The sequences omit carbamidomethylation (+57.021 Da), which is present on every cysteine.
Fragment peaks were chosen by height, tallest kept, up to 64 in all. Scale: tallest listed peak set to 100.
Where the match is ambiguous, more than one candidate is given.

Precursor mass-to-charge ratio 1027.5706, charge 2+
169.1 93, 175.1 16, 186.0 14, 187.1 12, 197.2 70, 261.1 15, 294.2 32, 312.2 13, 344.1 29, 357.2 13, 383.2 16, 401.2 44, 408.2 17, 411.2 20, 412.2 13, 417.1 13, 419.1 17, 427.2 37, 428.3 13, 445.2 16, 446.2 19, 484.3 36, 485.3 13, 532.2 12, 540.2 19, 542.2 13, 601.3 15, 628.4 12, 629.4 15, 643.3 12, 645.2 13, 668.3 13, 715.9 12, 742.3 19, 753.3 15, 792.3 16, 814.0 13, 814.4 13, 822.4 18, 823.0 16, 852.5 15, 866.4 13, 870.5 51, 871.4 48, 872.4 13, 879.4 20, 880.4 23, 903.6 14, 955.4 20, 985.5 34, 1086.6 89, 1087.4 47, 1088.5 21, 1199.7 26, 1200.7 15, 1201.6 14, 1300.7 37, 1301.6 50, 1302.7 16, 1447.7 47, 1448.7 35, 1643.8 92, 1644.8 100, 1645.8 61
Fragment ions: 175.1 (y1); 197.2 (b2-H2O); 294.2 (b3-H2O); 312.2 (b3); 383.2 (a4); 411.2 (b4); 484.3 (y4); 485.3 (y4 13C); 628.4 (y6); 742.3 (y7); 822.4 (y15++); 852.5 (y8-H2O); 870.5 (y8); 985.5 (y9); 1086.6 (y10); 1087.4 (y10 13C); 1199.7 (y11); 1200.7 (y11 13C); 1300.7 (y12); 1447.7 (y13); 1448.7 (y13 13C); 1643.8 (y15); 1644.8 (y15 13C)
Proposed sequence: LTPVPVFTITDQNGSPLVR
Confidence in the match: very high
Alternatives: none in contention
Modified residues: none
Calculated mass: 2053.1208 Da
Mass error: +2.8 ppm
Explained intensity: 49%
Backbone bonds with an ion: 12 of 18
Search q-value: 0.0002
Observed mass: 2053.127 Da

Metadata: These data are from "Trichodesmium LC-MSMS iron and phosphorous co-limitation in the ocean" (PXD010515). This one is from Trichodesmium erythraeum IMS101. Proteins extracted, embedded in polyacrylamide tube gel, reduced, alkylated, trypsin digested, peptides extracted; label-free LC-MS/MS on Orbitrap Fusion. Conditions of this sample: strain: IMS101. The protein sample was treated with trypsin for digestion. Source instrument: Orbitrap Fusion. Expect fragment mass errors of up to 0.5 m/z.